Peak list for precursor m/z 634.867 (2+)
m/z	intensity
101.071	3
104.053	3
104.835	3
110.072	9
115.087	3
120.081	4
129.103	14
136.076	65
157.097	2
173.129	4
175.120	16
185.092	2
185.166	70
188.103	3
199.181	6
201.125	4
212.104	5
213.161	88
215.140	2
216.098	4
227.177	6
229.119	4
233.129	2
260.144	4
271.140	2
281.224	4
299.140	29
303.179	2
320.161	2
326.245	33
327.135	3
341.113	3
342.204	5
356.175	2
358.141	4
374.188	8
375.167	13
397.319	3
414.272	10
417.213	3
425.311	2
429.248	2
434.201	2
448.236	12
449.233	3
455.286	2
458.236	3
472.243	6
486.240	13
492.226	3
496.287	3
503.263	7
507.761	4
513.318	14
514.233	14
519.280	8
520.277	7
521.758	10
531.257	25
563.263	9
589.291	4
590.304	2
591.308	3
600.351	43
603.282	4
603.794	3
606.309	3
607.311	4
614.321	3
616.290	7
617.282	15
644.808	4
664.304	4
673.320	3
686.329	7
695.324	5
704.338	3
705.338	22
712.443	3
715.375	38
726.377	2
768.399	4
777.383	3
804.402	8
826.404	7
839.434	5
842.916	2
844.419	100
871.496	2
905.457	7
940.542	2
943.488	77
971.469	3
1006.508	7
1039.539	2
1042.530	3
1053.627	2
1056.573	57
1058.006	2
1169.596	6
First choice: VLLVEDSPLQR
Confidence: 0.80
Other possibilities: VLIVEDSPLQR - 0.15
Identified fragments (first sequence): 101.071 immonium Q, 157.097 int(SP-CO), 175.120 y1, 185.092 int(SP), 185.166 a2, 199.181 int(LL-CO), 201.125 int(VE-CO), 213.161 b2, 227.177 int(LL), 229.119 int(VE), 303.179 y2, 326.245 b3, 342.204 int(LVE), 397.319 a4, 425.311 b4, 455.286 int(LLVE), 472.243 y8++, 496.287 y4-NH3, 513.318 y4, 520.277 y9-NH3++, 600.351 y5, 715.375 y6, 826.404 y7-H2O, 844.419 y7, 943.488 y8, 1039.539 y9-NH3, 1056.573 y9

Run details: This one is from Desulfofundulus sp. TPOSR. Recorded for this sample: strain: TPOSR (DSM 110707); genome: GCF_011393055.1; material: cells; treatment: lactate (20 mM) as electron donor; time: mid-exponential phase. Enzyme used for proteolysis: trypsin. How were the spectra acquired? On Orbitrap Exploris 480, using HCD.